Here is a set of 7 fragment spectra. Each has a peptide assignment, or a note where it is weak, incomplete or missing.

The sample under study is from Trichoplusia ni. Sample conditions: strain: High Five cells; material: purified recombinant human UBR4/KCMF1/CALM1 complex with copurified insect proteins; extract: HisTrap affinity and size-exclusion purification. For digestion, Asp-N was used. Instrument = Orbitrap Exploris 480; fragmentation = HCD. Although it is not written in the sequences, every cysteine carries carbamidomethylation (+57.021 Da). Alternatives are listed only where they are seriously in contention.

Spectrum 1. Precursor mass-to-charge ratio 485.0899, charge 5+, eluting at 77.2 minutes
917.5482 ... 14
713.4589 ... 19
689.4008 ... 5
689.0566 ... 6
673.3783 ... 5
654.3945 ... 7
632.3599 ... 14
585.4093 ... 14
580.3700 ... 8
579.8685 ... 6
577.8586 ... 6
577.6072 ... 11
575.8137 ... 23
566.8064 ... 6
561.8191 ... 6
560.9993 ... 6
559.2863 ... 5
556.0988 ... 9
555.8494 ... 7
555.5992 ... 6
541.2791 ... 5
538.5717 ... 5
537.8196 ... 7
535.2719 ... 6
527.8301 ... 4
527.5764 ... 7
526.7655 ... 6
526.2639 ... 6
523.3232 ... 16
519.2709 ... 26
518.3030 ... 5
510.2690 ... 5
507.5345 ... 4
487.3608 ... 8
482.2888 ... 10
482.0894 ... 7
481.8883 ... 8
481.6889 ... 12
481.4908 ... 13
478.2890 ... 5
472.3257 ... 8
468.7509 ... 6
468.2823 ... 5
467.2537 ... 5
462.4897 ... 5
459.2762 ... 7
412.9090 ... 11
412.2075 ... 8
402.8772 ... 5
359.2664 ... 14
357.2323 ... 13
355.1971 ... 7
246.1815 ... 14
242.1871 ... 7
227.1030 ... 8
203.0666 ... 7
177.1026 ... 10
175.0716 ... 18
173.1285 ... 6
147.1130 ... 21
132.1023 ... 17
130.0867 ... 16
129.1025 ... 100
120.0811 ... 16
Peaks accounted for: 147.1130 is y1 +K, 246.1815 is y2 +V, 359.2664 is y3 +I, 487.3608 is y4 +K, 713.4589 is y6 +PE, 357.2323 is y6 2+, 917.5482 is y8 +GF, 459.2762 is y8 2+, 523.3232 is y9 2+ +K, 579.8685 is y10 2+ +I, 203.0666 is b2 +DS, 519.2709 is b9 2+, 575.8137 is b10 2+ +L, 632.3599 is b11 2+ +I, 129.1025 is y1-H2O, 130.0867 is y1-NH3, 510.2690 is b9-H2O 2+, 566.8064 is b10-H2O 2+, 175.0716 is a2, 481.4908 is prec-H2O 5+, 481.6889 is prec-NH3 5+, 227.1030 is PE internal, 242.1871 is LK internal, 355.1971 is PEK internal, 468.2823 is PEKI internal, 120.0811 is imm(F), 481.8883 is prec-NH3 5+ isotope, 482.0894 is prec-NH3 5+ 2nd isotope, 482.2888 is prec-NH3 5+ 3rd isotope, 580.3700 is y10 2+ isotope
Top candidate: DSLKQKAEHLIIKGFPEKIVK - 99%
Modified residues: none; Backbone bonds with an ion: 11 of 20; Termini: one end was not made by the enzyme

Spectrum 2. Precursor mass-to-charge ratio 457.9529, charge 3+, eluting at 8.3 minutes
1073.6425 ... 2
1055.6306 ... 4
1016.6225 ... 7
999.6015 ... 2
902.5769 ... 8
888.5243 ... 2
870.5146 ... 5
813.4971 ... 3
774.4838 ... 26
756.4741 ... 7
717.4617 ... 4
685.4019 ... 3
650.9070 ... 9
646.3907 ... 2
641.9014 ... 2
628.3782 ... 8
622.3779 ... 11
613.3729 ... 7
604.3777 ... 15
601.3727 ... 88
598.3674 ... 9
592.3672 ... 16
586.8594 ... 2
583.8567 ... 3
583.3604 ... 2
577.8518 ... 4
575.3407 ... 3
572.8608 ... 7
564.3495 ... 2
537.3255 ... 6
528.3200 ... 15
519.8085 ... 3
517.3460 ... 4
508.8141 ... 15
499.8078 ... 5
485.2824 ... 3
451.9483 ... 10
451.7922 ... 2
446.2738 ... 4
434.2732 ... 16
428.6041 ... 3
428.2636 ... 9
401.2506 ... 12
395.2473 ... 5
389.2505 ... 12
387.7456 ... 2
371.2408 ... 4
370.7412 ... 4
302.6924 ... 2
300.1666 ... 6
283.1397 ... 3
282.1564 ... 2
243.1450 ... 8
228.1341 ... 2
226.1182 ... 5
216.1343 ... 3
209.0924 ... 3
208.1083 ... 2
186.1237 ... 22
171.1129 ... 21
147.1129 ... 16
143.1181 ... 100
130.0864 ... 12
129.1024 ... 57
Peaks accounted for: 147.1129 is y1 +K, 389.2505 is y4 +GGK, 517.3460 is y5 +K, 604.3777 is y6 +S, 302.6924 is y6 2+, 717.4617 is y7 +L, 774.4838 is y8 +G, 387.7456 is y8 2+, 902.5769 is y9 +K, 451.7922 is y9 2+, 1016.6225 is y10 +N, 508.8141 is y10 2+, 572.8608 is y11 2+ +K, 601.3727 is y12 2+ +G, 401.2506 is y12 3+, 650.9070 is y13 2+ +V, 434.2732 is y13 3+, 171.1129 is b2 +AV, 228.1341 is b3 +G, 598.3674 is b6 +KNK, 613.3729 is b13 2+, 129.1024 is y1-H2O, 130.0864 is y1-NH3, 371.2408 is y4-H2O, 756.4741 is y8-H2O, 999.6015 is y10-NH3, 499.8078 is y10-H2O 2+, 564.3495 is y11-NH3 2+, 592.3672 is y12-H2O 2+, 641.9014 is y13-H2O 2+, 143.1181 is a2, 451.9483 is prec-H2O 3+, 186.1237 is GK internal, 216.1343 is SK internal, 243.1450 is KN internal, 300.1666 is GKN internal, 428.2636 is GKNK internal
Top candidate: AVGKNKGLSKGGKK - 99%
Modified residues: none; Backbone bonds with an ion: 11 of 13; Termini: one end was not made by the enzyme

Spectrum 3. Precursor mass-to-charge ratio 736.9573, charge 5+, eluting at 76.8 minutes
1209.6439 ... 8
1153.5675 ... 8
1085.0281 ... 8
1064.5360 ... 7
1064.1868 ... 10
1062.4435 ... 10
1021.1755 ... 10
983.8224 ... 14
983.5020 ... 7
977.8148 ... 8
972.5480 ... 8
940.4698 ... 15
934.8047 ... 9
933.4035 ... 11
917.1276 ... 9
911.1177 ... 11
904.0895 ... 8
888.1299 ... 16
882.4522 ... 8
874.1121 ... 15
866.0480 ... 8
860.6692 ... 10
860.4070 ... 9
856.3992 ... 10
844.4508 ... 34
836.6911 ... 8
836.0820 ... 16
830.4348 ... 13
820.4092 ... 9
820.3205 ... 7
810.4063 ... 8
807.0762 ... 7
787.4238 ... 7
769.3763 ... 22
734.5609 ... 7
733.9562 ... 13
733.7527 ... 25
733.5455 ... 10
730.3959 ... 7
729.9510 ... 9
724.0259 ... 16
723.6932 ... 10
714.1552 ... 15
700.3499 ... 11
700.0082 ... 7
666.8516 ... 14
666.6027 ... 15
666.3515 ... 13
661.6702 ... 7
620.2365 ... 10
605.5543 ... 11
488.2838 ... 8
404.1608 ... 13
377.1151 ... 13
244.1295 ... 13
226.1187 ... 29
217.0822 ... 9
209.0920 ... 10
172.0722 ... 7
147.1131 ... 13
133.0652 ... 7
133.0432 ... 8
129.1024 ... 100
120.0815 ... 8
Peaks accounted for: 147.1131 is y1 +K, 488.2838 is y4 +NNI, 844.4508 is y7 +NEI, 972.5480 is y8 +K, 830.4348 is y15 2+, 661.6702 is y18 3+ +GEH, 700.0082 is y19 3+ +N[+0.9840], 1085.0281 is y20 2+ +A, 723.6932 is y20 3+, 1153.5675 is y21 2+ +H, 769.3763 is y21 3+, 807.0762 is y22 3+ +L, 836.0820 is y23 3+ +S, 940.4698 is y26 3+ +AEL, 1021.1755 is y28 3+ +LE, 1064.1868 is y29 3+ +E, 244.1295 is b2 +DK, 404.1608 is b3 +C, 620.2365 is b5 +SE, 933.4035 is b8 +LEA, 1062.4435 is b9 +E, 866.0480 is b24 3+, 129.1024 is y1-H2O, 226.1187 is b2-H2O, 733.5455 is prec-NH3 5+, 377.1151 is CSE internal, 133.0432 is imm(C(cam)), 724.0259 is y20 3+ isotope, 733.7527 is prec-NH3 5+ isotope, 733.9562 is prec-NH3 5+ 2nd isotope
Top candidate: DKCSELEAELSLHAN[+0.9840]GEHSNSNTALKNEINNIK - 65%; else DKCSELEAELSLHANGEHSNSN[+0.9840]TALKNEINNIK - 20%
The doubt is over which residue is modified.

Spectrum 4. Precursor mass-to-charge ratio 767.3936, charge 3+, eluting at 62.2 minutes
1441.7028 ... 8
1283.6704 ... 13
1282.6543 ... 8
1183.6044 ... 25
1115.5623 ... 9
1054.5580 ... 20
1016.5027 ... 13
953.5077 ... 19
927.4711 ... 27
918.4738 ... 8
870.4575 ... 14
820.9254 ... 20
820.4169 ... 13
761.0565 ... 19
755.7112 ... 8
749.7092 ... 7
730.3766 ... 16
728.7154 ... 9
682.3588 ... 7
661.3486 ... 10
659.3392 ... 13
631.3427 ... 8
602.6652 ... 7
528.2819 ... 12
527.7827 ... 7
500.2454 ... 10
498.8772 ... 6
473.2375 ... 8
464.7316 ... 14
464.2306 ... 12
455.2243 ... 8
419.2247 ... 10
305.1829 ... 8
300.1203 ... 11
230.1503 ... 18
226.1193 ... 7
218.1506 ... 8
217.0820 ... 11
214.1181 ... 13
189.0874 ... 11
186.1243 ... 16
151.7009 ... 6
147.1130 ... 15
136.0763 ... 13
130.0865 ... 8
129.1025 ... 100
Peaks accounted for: 147.1130 is y1 +K, 218.1506 is y2 +A, 305.1829 is y3 +S, 419.2247 is y4 +N, 953.5077 is y9, 1054.5580 is y10 +T, 527.7827 is y10 2+, 1183.6044 is y11 +E, 1282.6543 is y12 +V, 820.4169 is y16 2+, 217.0820 is b2 +DT, 659.3392 is b6, 730.3766 is b7 +A, 473.2375 is b9 2+ +QS, 1016.5027 is b10 +A, 1115.5623 is b11 +V, 129.1025 is y1-H2O, 130.0865 is y1-NH3, 918.4738 is y18-NH3 2+, 300.1203 is b3-H2O, 464.2306 is b9-H2O 2+, 500.2454 is b10-NH3 2+, 189.0874 is a2, 631.3427 is a6, 761.0565 is prec-NH3 3+, 186.1243 is GK internal, 214.1181 is NV internal, 230.1503 is TK internal, 136.0763 is imm(Y), 464.7316 is b9-H2O 2+ isotope, 528.2819 is y10 2+ isotope, 820.9254 is y16 2+ isotope
Top candidate: DTTKNVAQSAVETGKSYVNSAK isolated at M+2 - 99%
Modified residues: none; Backbone bonds with an ion: 12 of 21

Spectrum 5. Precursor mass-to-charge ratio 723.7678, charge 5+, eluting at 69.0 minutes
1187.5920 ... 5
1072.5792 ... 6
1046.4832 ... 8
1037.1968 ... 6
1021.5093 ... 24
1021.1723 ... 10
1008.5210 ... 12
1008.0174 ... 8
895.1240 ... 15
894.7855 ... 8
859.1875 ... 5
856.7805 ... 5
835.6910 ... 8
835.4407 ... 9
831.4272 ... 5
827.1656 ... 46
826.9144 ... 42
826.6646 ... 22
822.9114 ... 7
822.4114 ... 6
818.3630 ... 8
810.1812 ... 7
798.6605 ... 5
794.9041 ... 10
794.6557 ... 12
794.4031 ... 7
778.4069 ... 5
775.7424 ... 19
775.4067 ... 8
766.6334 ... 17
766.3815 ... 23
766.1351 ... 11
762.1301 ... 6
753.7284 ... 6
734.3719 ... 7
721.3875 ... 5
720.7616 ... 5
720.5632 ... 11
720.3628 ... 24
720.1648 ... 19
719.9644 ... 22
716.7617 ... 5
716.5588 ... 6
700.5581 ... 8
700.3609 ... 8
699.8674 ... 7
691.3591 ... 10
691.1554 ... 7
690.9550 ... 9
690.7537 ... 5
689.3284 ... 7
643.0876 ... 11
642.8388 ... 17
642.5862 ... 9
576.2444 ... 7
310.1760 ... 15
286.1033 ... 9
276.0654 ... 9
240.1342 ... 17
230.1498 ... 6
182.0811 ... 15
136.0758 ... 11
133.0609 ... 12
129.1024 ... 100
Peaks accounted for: 182.0811 is y1 +Y, 310.1760 is y2 +K, 775.4067 is y18 3+, 894.7855 is y21 3+ +DDK, 700.3609 is y28 5+, 276.0654 is b2 +DC, 576.2444 is b5 +TKA, 689.3284 is b6 +I, 818.3630 is b7 +E, 1046.4832 is b9 +LD, 1021.5093 is b17 2+, 1021.1723 is b25 3+, 719.9644 is prec-NH3 5+, 136.0758 is imm(Y), 700.5581 is y28 5+ isotope, 720.1648 is prec-NH3 5+ isotope, 720.3628 is prec-NH3 5+ 2nd isotope, 720.5632 is prec-NH3 5+ 3rd isotope, 775.7424 is y18 3+ isotope, 895.1240 is y21 3+ isotope
Top candidate: DCTKAIELDDKYVKAYKRRAQSYEEIEKY isolated at M+2 - 90%
Modified residues: only the fixed ones; Backbone bonds with an ion: 12 of 28

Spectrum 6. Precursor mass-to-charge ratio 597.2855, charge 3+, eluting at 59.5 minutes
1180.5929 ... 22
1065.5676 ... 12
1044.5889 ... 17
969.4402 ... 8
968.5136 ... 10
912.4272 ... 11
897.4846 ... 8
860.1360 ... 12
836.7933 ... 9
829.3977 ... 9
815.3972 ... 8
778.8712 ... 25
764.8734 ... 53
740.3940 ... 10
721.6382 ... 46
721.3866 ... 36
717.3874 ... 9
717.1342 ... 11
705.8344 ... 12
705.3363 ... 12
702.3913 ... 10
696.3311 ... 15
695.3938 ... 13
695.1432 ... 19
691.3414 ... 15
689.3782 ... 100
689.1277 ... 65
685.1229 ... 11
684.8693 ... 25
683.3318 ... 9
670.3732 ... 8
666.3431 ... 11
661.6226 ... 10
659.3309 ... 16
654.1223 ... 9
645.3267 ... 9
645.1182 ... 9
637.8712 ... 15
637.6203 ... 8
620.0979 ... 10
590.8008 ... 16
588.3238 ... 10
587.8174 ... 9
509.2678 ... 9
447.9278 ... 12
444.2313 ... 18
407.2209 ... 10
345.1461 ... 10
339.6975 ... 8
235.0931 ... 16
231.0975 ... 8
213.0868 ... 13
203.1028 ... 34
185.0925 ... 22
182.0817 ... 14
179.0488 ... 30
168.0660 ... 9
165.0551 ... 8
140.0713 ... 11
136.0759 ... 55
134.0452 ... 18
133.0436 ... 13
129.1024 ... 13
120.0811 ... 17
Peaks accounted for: 182.0817 is y1 +Y, 345.1461 is y2 +Y, 969.4402 is y7, 213.0868 is b2 +DP, 509.2678 is b9 2+, 1180.5929 is b10 +Y, 590.8008 is b10 2+, 659.3309 is b11 2+ +H, 829.3977 is y13-NH3 2+, 185.0925 is a2, 120.0811 is imm(F), 136.0759 is imm(Y)
Top candidate: DPAHRPFPVYHQYY - 98%
Modified residues: none; Backbone bonds with an ion: 7 of 13; Termini: one end was not made by the enzyme

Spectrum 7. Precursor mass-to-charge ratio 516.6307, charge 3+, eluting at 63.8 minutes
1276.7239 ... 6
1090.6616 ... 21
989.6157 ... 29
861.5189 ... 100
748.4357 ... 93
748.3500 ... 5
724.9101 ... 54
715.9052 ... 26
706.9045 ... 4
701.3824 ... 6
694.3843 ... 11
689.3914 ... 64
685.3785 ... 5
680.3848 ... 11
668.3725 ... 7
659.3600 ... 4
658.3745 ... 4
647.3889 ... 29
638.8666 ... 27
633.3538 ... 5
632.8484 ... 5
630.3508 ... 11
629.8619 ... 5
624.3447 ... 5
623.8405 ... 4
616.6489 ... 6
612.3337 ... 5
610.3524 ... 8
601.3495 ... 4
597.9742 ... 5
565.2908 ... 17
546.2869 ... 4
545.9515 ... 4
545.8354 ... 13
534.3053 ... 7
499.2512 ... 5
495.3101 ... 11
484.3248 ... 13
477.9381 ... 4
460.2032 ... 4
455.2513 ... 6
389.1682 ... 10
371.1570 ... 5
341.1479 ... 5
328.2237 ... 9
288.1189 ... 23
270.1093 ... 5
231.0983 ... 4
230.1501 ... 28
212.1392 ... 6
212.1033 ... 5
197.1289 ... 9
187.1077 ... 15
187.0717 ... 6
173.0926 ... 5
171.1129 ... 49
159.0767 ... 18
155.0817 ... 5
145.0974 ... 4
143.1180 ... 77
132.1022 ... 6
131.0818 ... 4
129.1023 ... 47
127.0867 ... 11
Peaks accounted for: 132.1022 is y1 +I, 328.2237 is y3 +PV, 484.3248 is y4 +R, 647.3889 is y5 +Y, 748.4357 is y6 +T, 861.5189 is y7 +L, 989.6157 is y8 +K, 495.3101 is y8 2+, 1090.6616 is y9 +T, 545.8354 is y9 2+, 610.3524 is y10 2+ +E, 1276.7239 is y11 +G, 638.8666 is y11 2+, 689.3914 is y12 2+ +T, 724.9101 is y13 2+ +A, 171.1129 is b2 +VA, 659.3600 is b12 2+, 601.3495 is y10-H2O 2+, 629.8619 is y11-H2O 2+, 680.3848 is y12-H2O 2+, 715.9052 is y13-H2O 2+, 143.1180 is a2, 131.0818 is TG-CO internal, 145.0974 is AT-CO internal, 155.0817 is AT-H2O internal, 159.0767 is TG internal, 173.0926 is AT internal, 187.0717 is GE internal, 197.1289 is PV internal, 212.1392 is TK-H2O internal, 230.1501 is TK internal, 231.0983 is ET internal, 270.1093 is TGE-H2O internal, 288.1189 is TGE internal, 389.1682 is TGET internal, 534.3053 is LTYR internal
Top candidate: VATGETKLTYRPVI - 99%
Modified residues: none; Backbone bonds with an ion: 13 of 13; Termini: one end was not made by the enzyme